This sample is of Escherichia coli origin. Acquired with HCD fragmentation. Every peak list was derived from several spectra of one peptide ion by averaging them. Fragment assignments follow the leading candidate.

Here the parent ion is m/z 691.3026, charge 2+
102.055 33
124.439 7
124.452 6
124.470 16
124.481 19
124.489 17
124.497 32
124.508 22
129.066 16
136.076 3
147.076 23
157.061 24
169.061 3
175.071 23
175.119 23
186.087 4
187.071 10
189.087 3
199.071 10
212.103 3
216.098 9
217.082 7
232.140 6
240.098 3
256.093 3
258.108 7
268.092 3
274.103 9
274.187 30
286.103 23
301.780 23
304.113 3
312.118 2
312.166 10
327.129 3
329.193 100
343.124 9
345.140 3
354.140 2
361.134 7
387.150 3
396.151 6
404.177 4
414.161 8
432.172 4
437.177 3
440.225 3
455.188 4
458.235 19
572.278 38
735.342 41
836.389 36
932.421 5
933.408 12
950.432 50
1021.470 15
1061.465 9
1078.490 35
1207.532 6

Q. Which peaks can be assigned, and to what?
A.
329.193 → y3
950.432 → y8
735.342 → y6
572.278 → y5
836.389 → y7
1078.490 → y10
102.055 → E immonium
157.061 → b2-H2O
175.071 → b2
286.103 → b3-H2O
175.119 → y1
147.076 → a2
458.235 → y4
129.066 → internal GA
1021.470 → y9
933.408 → y8-NH3
187.071 → internal EG
199.071 → internal SE-H2O
312.166 → y3-NH3
216.098 → internal NT
343.124 → b4-H2O
274.103 → internal SEG
1061.465 → y10-NH3
414.161 → b5-H2O
361.134 → b4
217.082 → internal SE
258.108 → internal EGA
232.140 → y2
932.421 → y8-H2O
404.177 → a5
186.087 → internal AN
432.172 → b5
240.098 → internal EGA-H2O
440.225 → y4-H2O
256.093 → internal SEG-H2O
304.113 → b3
136.076 → Y immonium
169.061 → internal EG-H2O
189.087 → internal SE-CO
345.140 → internal SEGA

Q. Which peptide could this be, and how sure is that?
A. {"SSEGANTYNEPGR": "99%"}

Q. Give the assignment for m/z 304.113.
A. m/z 304.113 is labelled b3, which refers to the first 3 residues (SSE), charge 1+.

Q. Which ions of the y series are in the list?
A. y1, y2, y3, y4, y5, y6, y7, y8, y9 and y10.